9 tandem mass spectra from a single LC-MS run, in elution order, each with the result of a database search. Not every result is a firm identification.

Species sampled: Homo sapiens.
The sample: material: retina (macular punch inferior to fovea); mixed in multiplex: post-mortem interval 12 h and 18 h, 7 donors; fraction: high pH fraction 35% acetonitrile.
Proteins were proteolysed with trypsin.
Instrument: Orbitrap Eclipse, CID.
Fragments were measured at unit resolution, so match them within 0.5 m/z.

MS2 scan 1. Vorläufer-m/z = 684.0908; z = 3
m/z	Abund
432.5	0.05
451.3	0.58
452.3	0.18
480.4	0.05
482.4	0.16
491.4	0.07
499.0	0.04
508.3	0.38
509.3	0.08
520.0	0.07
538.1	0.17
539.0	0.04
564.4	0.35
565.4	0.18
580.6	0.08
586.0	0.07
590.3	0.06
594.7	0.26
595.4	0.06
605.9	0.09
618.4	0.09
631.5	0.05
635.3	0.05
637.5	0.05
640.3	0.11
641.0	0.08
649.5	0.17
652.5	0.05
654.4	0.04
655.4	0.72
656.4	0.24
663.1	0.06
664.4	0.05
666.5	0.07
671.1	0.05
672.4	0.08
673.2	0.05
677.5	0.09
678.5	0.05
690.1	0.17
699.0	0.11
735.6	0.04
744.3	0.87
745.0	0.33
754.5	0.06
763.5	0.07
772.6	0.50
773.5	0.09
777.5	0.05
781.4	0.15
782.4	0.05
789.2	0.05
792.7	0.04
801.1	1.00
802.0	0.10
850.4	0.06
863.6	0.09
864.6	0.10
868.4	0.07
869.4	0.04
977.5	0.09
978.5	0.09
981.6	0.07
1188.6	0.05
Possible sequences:
- [+304.2071]-TAITATNPIWLIK[+304.2071] (prob. 99%)
Interpreted peaks: {"y1": 451.3, "y1 M+1": 452.3, "b8^2": 538.1, "y2": 564.4, "b3": 590.3, "y7^2 or b9^2": 594.7, "y3": 677.5, "y3 M+1": 678.5, "b11^2": 744.3, "y4 or b6": 863.6, "b7": 977.5}

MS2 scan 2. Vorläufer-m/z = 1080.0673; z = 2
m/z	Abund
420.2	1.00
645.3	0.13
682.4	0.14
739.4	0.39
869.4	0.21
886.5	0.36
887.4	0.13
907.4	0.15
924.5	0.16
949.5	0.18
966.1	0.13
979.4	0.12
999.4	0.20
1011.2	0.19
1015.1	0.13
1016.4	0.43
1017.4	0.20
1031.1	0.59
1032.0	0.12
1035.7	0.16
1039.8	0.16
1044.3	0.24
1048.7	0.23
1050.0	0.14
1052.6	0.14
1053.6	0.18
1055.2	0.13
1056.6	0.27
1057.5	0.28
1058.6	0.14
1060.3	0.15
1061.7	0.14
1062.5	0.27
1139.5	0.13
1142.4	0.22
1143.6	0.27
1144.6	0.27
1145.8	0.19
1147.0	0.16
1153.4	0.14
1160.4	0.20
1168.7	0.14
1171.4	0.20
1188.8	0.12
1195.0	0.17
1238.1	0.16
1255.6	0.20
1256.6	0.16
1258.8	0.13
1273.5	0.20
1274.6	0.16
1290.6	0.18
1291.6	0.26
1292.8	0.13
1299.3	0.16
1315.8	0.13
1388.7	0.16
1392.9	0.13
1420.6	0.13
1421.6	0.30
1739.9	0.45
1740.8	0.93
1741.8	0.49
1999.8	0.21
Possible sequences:
- [+304.2071]-N[+0.9840]SQSFFSGLFGGSSK[+304.2071] (prob. 95%)
Interpreted peaks: {"b1": 420.2, "y4": 682.4, "y5": 739.4, "b5": 869.4, "y6": 886.5, "y6 M+1": 887.4, "b6-NH3 or y7": 999.4, "b6": 1016.4, "b6 M+1": 1017.4, "y8": 1056.6, "b8-H2O": 1142.4, "y9": 1143.6, "b8": 1160.4, "b9-H2O": 1255.6, "b9": 1273.5, "b9 M+1": 1274.6, "y10": 1290.6, "b10": 1420.6, "y14": 1739.9}

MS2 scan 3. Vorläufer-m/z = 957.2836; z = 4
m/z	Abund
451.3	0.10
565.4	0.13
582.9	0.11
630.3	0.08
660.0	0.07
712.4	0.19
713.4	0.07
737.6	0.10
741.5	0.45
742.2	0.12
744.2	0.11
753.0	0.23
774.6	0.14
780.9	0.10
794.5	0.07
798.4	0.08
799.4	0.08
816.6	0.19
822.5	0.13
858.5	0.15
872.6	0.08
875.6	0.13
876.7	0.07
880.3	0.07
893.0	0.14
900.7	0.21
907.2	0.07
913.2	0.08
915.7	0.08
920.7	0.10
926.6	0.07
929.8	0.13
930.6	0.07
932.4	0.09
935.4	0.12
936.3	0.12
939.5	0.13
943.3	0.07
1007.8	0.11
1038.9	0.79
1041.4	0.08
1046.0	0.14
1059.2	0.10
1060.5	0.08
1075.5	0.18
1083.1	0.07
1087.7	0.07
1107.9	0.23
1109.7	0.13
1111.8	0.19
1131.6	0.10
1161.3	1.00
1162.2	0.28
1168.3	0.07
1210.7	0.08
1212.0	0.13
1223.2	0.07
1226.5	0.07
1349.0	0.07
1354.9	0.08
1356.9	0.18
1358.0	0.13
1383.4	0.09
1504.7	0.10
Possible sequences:
- [+304.2071]-NPTDK[+304.2071]PVIGISTYNIVPFEAGQYFNK[+304.2071] at M+1 (prob. 99%)
Interpreted peaks: {"y1": 451.3, "y2": 565.4, "b5^2": 582.9, "y3": 712.4, "y3 M+1": 713.4, "b8^2": 737.6, "y10^2": 753.0, "b10^2": 822.5, "y4-NH3": 858.5, "y4": 875.6, "y4 M+1": 876.7, "y13-H2O^2": 907.2, "y15-H2O^2 or b23^3": 1038.9, "y6": 1060.5, "b15^2": 1111.8, "y7": 1131.6, "b16^2": 1161.3, "b20^2": 1383.4, "y10": 1504.7}

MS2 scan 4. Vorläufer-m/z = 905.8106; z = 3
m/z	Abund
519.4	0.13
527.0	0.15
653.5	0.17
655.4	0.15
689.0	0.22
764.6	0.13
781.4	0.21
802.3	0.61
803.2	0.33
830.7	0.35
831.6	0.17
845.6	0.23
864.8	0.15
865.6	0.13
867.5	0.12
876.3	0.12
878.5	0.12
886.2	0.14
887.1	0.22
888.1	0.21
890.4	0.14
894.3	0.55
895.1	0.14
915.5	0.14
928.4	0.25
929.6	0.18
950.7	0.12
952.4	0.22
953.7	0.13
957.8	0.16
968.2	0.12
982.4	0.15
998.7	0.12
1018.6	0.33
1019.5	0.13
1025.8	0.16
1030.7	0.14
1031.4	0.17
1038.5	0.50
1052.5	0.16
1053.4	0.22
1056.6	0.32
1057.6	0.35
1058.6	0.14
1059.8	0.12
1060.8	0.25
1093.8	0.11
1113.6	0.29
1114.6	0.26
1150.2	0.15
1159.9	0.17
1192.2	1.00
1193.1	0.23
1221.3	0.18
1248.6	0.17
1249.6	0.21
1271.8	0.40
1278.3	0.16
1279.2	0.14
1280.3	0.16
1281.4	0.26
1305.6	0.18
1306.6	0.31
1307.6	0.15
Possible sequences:
- [+304.2071]-LLSYFQGPEAGPVHLFTTYDR (prob. 99%)
Interpreted peaks: {"y11^2": 653.5, "y5": 655.4, "y12^2": 689.0, "b4": 781.4, "y6": 802.3, "y6 M+1": 803.2, "y15^2": 830.7, "y16^2": 894.3, "y7": 915.5, "b5": 928.4, "b5 M+1": 929.6, "b15^2": 957.8, "y17^2": 968.2, "b6-H2O": 1038.5, "y8": 1052.5, "b6": 1056.6, "b7": 1113.6, "b7 M+1": 1114.6, "y10": 1248.6, "y11": 1305.6}

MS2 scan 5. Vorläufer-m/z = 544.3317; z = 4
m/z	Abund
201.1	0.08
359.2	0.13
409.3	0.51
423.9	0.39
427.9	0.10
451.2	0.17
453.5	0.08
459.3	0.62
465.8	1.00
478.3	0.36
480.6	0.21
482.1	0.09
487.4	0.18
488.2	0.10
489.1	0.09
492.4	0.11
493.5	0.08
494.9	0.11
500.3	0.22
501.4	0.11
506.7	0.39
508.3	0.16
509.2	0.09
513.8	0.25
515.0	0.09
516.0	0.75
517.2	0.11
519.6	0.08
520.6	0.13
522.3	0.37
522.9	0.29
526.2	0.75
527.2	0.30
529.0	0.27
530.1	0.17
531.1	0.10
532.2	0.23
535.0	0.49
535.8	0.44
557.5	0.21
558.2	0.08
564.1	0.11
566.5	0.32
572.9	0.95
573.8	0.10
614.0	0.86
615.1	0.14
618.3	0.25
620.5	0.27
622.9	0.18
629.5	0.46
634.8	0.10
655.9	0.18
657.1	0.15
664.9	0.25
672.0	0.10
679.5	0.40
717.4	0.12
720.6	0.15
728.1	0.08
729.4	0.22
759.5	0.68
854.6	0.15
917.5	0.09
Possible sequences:
- [+304.2071]-ISIVEALTLLN[+0.9840]NHK[+304.2071] (prob. 55%)
- [+304.2071]-ISIVEALTLLNN[+0.9840]HK[+304.2071] (prob. 40%)
Too few site-determining ions to place the modification firmly.
Interpreted peaks, taking the likeliest candidate: {"y4^2": 409.3, "y1": 451.2, "y5^2": 465.8, "b7^2": 516.0, "b8-H2O^2 or y12^3": 557.5, "b8^2": 566.5, "y7^2": 572.9, "b9-H2O^2": 614.0, "b3": 618.3, "b9^2": 622.9, "y8^2": 629.5, "y9^2": 664.9, "b10^2": 679.5, "b4": 717.4, "y10^2": 729.4, "b6": 917.5}

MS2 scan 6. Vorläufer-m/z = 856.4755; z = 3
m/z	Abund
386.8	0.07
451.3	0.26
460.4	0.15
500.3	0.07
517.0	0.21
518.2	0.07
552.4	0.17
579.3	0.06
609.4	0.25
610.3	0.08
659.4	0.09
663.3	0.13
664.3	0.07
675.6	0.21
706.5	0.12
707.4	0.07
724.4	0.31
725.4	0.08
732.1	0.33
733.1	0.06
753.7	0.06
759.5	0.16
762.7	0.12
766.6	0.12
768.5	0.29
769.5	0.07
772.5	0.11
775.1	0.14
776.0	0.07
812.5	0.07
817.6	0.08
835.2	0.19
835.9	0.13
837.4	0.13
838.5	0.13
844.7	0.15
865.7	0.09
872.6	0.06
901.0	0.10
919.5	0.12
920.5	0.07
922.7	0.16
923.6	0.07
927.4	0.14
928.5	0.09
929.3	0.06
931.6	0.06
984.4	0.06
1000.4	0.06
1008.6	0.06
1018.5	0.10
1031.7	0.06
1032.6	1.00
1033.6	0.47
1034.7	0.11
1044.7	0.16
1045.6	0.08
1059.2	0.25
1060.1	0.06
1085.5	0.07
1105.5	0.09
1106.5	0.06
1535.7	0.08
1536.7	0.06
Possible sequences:
- [+304.2071]-SPGIIFIPGYLSYMN[+0.9840]GTK[+304.2071] (prob. 95%)
Interpreted peaks: {"y1": 451.3, "b6^2": 460.4, "b7^2": 517.0, "y2": 552.4, "y3": 609.4, "y3 M+1": 610.3, "b4": 659.4, "b10^2": 675.6, "y4-H2O": 706.5, "y4": 724.4, "y4 M+1": 725.4, "b11^2": 732.1, "y11-H2O^2": 759.5, "b12-H2O^2": 766.6, "y11^2": 768.5, "b5": 772.5, "y5-H2O": 837.4, "b6": 919.5, "b6 M+1": 920.5, "b14^2": 922.7, "b16^2": 1008.6, "y6": 1018.5, "b7": 1032.6, "b7 M+1": 1033.6, "b17^2": 1059.2, "y7": 1105.5, "y7 M+1": 1106.5, "y11": 1535.7, "y11 M+1": 1536.7}

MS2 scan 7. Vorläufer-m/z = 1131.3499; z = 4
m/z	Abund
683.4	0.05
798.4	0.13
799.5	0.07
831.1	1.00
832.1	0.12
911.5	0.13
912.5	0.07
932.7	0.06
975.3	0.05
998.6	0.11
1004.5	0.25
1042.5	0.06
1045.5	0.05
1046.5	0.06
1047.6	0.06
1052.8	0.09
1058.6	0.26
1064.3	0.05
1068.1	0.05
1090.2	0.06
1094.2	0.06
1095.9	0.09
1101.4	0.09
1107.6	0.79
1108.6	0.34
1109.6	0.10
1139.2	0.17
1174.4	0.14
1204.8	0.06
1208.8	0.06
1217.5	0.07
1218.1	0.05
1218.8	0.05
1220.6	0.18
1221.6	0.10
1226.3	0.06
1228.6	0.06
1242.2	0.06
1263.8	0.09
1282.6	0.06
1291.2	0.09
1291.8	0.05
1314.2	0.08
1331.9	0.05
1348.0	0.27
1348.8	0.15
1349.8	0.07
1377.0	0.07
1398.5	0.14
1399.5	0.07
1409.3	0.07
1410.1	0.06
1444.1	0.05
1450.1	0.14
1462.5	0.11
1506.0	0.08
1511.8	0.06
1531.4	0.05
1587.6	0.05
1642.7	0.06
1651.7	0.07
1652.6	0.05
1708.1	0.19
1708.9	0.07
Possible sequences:
- [+304.2071]-GEAIGFYSVK[+304.2071]PTGSIC[+57.0215]ASFLTQSYQLPVLDTM[+15.9949]FLR at M+1 (prob. 98%)
Interpreted peaks: {"y5": 683.4, "y6": 798.4, "y6 M+1": 799.5, "b10^2": 831.1, "y7": 911.5, "y7 M+1": 912.5, "b7": 1042.5, "b15^2": 1058.6, "y9": 1107.6, "y9 M+1": 1108.6, "b17^2": 1174.4, "y10": 1220.6, "y10 M+1": 1221.6, "b9": 1228.6, "b19^2": 1291.2, "b20^2": 1348.0, "b21^2": 1398.5, "b22^2": 1462.5, "b23^2": 1506.0, "y12": 1511.8, "b24^2": 1587.6, "b26^2": 1708.1}

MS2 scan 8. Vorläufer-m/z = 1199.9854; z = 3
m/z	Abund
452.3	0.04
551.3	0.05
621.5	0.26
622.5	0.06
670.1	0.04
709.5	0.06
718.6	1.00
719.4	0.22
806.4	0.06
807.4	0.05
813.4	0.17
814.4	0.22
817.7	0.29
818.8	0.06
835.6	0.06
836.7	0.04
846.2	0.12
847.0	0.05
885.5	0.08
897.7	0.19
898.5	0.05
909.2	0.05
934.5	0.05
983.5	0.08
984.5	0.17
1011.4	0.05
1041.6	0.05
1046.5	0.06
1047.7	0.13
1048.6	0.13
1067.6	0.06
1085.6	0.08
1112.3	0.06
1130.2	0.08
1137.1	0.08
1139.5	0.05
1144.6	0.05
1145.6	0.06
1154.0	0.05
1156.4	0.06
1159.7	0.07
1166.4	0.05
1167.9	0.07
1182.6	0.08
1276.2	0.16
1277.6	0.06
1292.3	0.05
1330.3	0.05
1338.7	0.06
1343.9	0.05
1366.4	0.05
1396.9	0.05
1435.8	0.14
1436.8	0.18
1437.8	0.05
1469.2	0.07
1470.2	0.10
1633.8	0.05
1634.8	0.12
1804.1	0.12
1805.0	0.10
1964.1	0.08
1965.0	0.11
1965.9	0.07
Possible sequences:
- [+304.2071]-FLAAVQLPDGFNLLC[+57.0215]PTPPPPPDTGPEK[+304.2071] at M+1 (prob. 90%)
Interpreted peaks: {"b1": 452.3, "y9^2": 621.5, "y10^2": 670.1, "y11^2": 718.6, "b5": 806.4, "y13^2": 817.7, "y5": 835.6, "b13^2": 846.2, "y14^2": 897.7, "b6": 934.5, "b7 or y7": 1047.7, "y17^2": 1067.6, "b18^2": 1130.2, "y8": 1144.6, "y10": 1338.7, "y11": 1435.8, "y24-H2O^2": 1436.8, "y13": 1633.8, "b14": 1804.1, "b14 M+1": 1805.0, "b15": 1964.1, "b15 M+1": 1965.0}

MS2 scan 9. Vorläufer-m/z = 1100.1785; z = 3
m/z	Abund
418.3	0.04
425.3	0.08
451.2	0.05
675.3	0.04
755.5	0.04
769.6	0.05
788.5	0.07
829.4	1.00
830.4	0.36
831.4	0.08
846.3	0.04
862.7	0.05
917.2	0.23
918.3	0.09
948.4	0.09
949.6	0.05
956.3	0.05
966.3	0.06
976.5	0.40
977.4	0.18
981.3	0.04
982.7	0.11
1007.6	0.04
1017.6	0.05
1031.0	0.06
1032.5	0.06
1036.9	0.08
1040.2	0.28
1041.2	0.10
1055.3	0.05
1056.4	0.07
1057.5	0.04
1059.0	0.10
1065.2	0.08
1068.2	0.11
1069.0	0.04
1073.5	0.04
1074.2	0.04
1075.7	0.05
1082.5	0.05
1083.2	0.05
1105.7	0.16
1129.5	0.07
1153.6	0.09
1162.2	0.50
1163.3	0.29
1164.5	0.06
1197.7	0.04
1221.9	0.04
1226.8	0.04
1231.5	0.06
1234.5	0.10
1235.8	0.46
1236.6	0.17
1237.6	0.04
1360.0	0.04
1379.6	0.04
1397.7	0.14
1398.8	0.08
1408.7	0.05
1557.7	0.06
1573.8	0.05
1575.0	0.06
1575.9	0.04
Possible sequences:
- [+304.2071]-IEQLC[+57.0215]SGAAYC[+57.0215]QFMDMLFPGC[+47.9847]VHLR (prob. 35%)
Interpreted peaks: {"b1": 418.3, "y3": 425.3, "b4": 788.5, "y7": 829.4, "y7 M+1": 830.4, "b13^2": 917.2, "b5": 948.4, "b5 M+1": 949.6, "y8": 976.5, "y8 M+1": 977.4, "b14^2": 982.7, "b15-H2O^2": 1031.0, "b15^2": 1040.2, "y17^2": 1068.2, "b16^2": 1105.7, "b17^2": 1162.2, "b9": 1234.5, "b18^2": 1235.8, "b10": 1397.7, "b10 M+1": 1398.8, "b11": 1557.7}